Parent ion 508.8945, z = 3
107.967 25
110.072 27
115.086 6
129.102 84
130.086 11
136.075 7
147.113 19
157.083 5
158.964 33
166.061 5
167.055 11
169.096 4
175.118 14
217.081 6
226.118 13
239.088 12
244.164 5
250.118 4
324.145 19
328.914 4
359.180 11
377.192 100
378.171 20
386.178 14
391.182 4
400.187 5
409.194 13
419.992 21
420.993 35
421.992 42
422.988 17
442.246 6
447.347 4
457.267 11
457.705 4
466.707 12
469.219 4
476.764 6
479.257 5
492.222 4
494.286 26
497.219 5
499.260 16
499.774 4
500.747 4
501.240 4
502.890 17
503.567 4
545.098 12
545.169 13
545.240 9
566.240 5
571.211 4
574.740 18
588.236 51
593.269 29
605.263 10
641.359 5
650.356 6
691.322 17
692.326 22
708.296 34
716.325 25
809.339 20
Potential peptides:
* NRDSDKTDTDW[Oxidation]R | 0.90
PTMs: oxidation on W11 | Calculated mass: 1523.6601 Da | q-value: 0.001 | Protein match: Eukaryotic translation initiation factor 4B (EIF4B, P23588) | Residues: 189-200 | Taxon: Homo sapiens | Neutral mass: 1523.662 Da | Residues whose order the peaks leave open: N1-D3, S4-D5
Fragment annotation:
175.118 y1+
359.180 y2-H2O+
377.192 y2+
386.178 b3+
400.187 b7-H2O++
409.194 b7++
457.705 b8-H2O++
466.707 b8++
469.219 y7++
492.222 y3+
502.890 prec-H2O+++
566.240 b10-NH3++
571.211 b5-NH3+
574.740 b10++
588.236 b5+
593.269 y4+
708.296 y5+
716.325 b6+
809.339 y6+

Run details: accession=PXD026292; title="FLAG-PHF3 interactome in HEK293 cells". The sample was obtained from Homo sapiens. Enzyme: trypsin. Run on Q Exactive, fragmented with HCD.